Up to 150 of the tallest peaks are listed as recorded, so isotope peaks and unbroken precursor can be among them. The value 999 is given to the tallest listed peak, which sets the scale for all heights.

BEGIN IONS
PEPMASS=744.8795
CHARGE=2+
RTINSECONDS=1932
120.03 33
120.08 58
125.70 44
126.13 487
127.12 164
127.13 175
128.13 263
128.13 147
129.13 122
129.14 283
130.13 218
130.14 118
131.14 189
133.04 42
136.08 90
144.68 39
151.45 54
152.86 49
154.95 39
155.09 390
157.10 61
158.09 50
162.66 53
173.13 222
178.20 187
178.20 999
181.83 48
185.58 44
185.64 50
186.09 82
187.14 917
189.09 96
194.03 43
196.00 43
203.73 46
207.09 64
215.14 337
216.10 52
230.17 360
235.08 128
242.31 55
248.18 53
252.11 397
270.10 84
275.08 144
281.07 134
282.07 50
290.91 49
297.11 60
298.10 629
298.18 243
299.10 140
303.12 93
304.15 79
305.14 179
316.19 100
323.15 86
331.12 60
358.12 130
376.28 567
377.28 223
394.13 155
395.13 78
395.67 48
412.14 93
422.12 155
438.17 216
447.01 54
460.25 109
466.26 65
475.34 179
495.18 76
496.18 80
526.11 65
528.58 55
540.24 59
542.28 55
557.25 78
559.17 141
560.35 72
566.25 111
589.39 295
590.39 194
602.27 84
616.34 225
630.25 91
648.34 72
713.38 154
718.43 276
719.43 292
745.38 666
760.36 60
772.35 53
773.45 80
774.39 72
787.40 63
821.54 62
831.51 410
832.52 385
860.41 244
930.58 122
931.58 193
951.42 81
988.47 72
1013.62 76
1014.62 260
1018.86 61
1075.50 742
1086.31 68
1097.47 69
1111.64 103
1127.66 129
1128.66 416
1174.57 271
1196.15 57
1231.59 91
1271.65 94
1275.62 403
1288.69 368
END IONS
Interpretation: HC[Carbamidomethyl]NM[Oxidation]VLENVK[TMT6plex]
Assignment confidence: confident, 99%
Modified residues: carbamidomethylation on C2, oxidation on M4 and a TMT 6/10/11-plex tag on K10
Molecular formula: C59[13C]4H106N17[15N]O19S2
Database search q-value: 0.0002
Protein: Small nuclear ribonucleoprotein Sm D2 (Snrpd2, P62317)
Protein positions: 62-71
Species: Mus musculus
Stretches of unproven order: H1-C2
Annotated peaks:
126.13,reporter ion
127.12,reporter ion
127.13,reporter ion
128.13,reporter ion
128.13,reporter ion
129.13,reporter ion
129.14,reporter ion
130.13,reporter ion
130.14,reporter ion
131.14,reporter ion
133.04,imm(C(cam))
230.17,tag ion
270.10,a2
298.10,b2
299.10,b2 M+1
376.28,y1
377.28,y1 M+1
394.13,b3-H2O
395.13,b3-H2O M+1
412.14,b3
475.34,y2
495.18,b4-CH4SO
557.25,b9++
559.17,b4
589.39,y3
590.39,y3 M+1
718.43,y4
831.51,y5
832.52,y5 M+1
930.58,y6
1013.62,y7-CH4SO
1127.66,y8-CH4SO

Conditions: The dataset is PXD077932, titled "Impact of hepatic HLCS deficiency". The sample material stems from Mus musculus. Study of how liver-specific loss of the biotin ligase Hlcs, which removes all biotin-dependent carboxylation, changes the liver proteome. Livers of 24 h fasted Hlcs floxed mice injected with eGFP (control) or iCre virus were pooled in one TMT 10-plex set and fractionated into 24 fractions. The sample: run type: fraction series; material: liver; genotype: Hlcs floxed; time: 24 h fasted; tmt mix: eGFP-injected control and iCre-injected Hlcs liver knockout; fraction: 24. Proteolytic enzyme: trypsin. Instrument: Orbitrap Fusion Lumos (fragmentation by HCD).